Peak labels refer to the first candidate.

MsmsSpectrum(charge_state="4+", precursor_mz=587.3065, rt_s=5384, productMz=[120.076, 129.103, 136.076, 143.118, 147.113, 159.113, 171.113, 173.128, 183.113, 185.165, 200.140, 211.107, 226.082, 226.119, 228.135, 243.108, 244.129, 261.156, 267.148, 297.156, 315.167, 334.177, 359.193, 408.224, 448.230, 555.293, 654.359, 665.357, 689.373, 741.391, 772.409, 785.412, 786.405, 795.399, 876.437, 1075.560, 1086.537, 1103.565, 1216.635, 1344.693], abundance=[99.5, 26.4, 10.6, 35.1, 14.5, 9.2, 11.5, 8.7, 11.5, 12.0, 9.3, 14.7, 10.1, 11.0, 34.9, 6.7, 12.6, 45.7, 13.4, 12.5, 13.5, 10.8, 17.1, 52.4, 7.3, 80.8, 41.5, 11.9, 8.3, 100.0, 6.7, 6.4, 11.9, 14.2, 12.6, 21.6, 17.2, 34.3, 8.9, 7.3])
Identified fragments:
147.113 → y1
261.156 → y2
408.224 → y3
555.293 → y4
654.359 → y5
741.391 → y6
228.135 → b2
315.167 → b3
1103.565 → b10
1216.635 → b11
1344.693 → b12
129.103 → y1-H2O
244.129 → y2-NH3
211.107 → b2-NH3
297.156 → b3-H2O
1086.537 → b10-NH3
200.140 → a2
1075.560 → a10
243.108 → int QN
334.177 → int FSV
448.230 → int PHNV
689.373 → int PHNVLQ
Candidates:
- LNSLNNPHNVLQNFSVFFNK, 99%
PTMs: none | Chemical formula: C107H160N30O30 | Precursor mass error: +2.2 ppm | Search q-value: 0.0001 | Taxon: Plasmodium falciparum | Measured neutral mass: 2345.197 Da | Residues the ladder does not order: L1-N2, L4-V10, N13-F14

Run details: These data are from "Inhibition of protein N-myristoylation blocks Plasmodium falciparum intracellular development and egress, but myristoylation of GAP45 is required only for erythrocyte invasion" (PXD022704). The sample was sourced from Plasmodium falciparum 3D7. Saponin-lysed parasites; YnMyr-labelled proteins clicked to AzTB biotin, neutravidin-enriched, reduced, alkylated, on-bead trypsin digested, StageTip desalted; nanoLC C18 50 cm, Q Exactive DDA HCD, label-free quantification. Conditions of this sample: strain: 3D7; material: schizont-stage parasites (saponin-lysed infected erythrocytes); treatment: vehicle (DMSO); time: 11 hours labelling, 34 to 45 hours post-invasion; medium: RPMI 1640 with Albumax II; extract: YnMyr-labelled proteins, neutravidin enriched. Protease: trypsin. Measured on Q Exactive.